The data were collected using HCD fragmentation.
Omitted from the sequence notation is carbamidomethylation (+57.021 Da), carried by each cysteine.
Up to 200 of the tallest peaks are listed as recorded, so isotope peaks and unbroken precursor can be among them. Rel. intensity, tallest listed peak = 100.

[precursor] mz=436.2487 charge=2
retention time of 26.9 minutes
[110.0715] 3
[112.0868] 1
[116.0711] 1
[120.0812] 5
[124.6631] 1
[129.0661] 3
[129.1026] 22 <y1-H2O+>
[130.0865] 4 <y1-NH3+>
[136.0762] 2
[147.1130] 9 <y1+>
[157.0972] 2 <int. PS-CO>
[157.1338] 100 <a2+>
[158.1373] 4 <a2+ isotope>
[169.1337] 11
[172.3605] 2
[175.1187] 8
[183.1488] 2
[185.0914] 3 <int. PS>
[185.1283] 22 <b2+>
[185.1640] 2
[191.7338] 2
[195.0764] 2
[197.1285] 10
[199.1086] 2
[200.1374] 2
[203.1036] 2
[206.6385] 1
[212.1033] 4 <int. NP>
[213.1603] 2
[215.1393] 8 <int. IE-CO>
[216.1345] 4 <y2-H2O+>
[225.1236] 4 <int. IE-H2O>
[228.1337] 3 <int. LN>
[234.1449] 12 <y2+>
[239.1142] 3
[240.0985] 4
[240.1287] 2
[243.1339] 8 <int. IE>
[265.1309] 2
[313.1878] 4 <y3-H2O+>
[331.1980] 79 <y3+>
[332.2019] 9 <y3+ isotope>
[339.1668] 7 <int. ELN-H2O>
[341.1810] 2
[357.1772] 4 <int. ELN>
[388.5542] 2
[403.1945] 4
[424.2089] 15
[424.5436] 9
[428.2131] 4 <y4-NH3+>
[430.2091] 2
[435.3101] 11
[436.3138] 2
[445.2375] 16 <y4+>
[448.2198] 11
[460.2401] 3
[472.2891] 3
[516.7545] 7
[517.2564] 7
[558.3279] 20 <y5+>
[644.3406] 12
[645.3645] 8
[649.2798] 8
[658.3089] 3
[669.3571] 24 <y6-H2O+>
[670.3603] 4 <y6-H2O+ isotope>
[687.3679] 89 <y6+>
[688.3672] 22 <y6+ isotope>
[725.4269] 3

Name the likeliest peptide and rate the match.
1. AIELNPSK	very high

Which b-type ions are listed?
b2.